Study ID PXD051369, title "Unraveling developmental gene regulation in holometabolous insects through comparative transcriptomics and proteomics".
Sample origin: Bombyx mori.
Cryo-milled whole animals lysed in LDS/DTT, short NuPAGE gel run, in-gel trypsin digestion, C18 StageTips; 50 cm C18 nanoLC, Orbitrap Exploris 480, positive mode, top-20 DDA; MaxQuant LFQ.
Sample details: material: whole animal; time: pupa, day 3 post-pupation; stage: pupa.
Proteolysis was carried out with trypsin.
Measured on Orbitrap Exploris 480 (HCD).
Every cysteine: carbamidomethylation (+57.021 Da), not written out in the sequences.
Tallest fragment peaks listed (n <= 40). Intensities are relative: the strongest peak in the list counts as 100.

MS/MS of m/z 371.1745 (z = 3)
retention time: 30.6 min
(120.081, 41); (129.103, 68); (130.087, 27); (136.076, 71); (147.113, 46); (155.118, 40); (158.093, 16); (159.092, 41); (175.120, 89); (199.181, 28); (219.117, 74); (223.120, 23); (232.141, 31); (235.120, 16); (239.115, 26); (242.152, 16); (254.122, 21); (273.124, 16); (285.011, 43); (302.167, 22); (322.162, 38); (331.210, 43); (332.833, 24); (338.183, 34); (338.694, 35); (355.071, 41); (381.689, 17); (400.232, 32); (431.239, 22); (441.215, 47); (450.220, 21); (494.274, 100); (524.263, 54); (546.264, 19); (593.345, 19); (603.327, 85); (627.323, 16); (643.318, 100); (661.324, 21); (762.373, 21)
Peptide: DPHTHWYR - 0.99
Mass error: +1.9 ppm
Explained intensity: 31%
Backbone bonds with an ion: 7 of 7
Protein match: Nuclear cap-binding protein subunit 1 (A0A8R1WIY8)
Precursor neutral mass: 1110.502 Da
Residues the ladder does not order: none
Identified fragments:
136.076	imm(Y)
158.093	y1-NH3
159.092	imm(W)
175.120	y1
254.122	y3-NH3²⁺
332.833	y7³⁺
338.183	y2
381.689	y5²⁺
441.215	y6-H2O²⁺
450.220	y6²⁺
524.263	y3
661.324	y4
762.373	y5